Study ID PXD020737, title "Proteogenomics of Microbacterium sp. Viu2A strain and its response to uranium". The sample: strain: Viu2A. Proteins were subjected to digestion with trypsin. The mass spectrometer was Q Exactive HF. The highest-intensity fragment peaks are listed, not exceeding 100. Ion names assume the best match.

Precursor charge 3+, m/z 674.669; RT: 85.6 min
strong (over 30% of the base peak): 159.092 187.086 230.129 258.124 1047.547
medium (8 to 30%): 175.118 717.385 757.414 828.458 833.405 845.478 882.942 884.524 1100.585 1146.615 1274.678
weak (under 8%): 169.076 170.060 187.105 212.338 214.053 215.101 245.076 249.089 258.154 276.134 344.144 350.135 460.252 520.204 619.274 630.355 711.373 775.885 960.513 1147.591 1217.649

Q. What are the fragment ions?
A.
- immonium W, 159.092
- y1, 175.118
- int VD, 215.101
- a2, 230.129
- int DE, 245.076
- b2, 258.124
- int FGA, 276.134
- int VDE, 344.144
- y4, 460.252
- y6, 630.355
- y14 2+, 711.373
- y7, 717.385
- y15 2+, 775.885
- y8-NH3, 828.458
- y16 2+, 833.405
- y8, 845.478
- y17 2+, 882.942
- y9, 960.513
- y10, 1047.547
- y11, 1146.615
- y12, 1217.649
- y13, 1274.678

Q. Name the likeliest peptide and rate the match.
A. AWVDEFGAVSDKSGLGVER (firm, 99%)

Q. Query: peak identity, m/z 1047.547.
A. The peak at m/z 1047.547 is the ion y10, which here means the last 10 residues (SDKSGLGVER), charge 1+.

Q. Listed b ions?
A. b2.

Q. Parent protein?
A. L-glutamate gamma-semialdehyde dehydrogenase (MLI01_22490, A0A4Y4BAM9, Microbacterium maritypicum), residues 995 to 1013 (not unique: other genes encoding it, 3).

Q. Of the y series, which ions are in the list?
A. y1, y4, y6, y7, y8, y9, y10, y11, y12, y13, y14, y15, y16 and y17.